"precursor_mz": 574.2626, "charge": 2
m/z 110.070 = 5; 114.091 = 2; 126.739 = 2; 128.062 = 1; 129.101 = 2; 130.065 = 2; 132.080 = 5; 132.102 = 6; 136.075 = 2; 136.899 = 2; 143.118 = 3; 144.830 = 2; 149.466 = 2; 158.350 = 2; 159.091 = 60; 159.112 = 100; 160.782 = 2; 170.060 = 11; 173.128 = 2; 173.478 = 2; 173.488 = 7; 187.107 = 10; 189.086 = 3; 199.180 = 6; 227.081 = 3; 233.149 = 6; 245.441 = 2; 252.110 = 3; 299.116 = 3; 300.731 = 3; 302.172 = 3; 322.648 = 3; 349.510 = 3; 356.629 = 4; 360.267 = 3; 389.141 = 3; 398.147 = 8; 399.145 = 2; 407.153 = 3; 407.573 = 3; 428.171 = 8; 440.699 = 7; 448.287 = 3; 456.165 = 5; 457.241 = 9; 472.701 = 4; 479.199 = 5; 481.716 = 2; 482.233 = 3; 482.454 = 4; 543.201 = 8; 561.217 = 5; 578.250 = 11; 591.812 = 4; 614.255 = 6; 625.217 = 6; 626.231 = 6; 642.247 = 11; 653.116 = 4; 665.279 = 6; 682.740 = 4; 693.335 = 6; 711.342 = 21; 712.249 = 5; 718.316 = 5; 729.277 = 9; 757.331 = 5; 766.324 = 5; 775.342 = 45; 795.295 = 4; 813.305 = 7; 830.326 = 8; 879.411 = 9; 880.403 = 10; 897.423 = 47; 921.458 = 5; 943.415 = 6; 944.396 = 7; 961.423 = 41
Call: SVWGM[Oxidation]NHSTL
Match confidence: 0.99
Competing matches: none
PTMs: oxidation on M5
Chemical formula: C49H74N14O16S
Intensity explained: 60%
Bonds covered: 6 of 9
Source protein: GRB10-interacting GYF protein 2 (GIGYF2, Q6Y7W6)
Position in protein: 1230-1239
Species: Homo sapiens
Residues whose order the peaks leave open: S1-V2, M5-N6, H7-S8
Ions assigned: 159.112 a2, 159.091 imm W, 897.423 y8-CH4SO, 775.342 y7, 961.423 y8, 711.342 y7-CH4SO, 187.107 b2, 457.241 y4, 944.396 y8-NH3, 943.415 y8-H2O, 233.149 y2, 132.102 y1, 757.331 y7-H2O, 718.316 y6, 456.165 internal GM[Oxidation]NH, 110.070 imm H, 472.701 y8-NH3++, 252.110 internal NH, 302.172 y3-H2O, 189.086 internal ST, 114.091 y1-H2O, 399.145 internal M[Oxidation]NH

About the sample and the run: The sample material stems from Homo sapiens. Sample details: run type: fraction series; strain: SK-N-MC expressing HLA-A*02:01; material: cells; health: Ewing sarcoma; treatment: untreated; extract: HLA class I peptides (bb7.2 immunoprecipitation); fraction: 10. Proteolytic digestion was not part of the sample preparation. The experiment used Orbitrap Fusion as its mass spectrometer.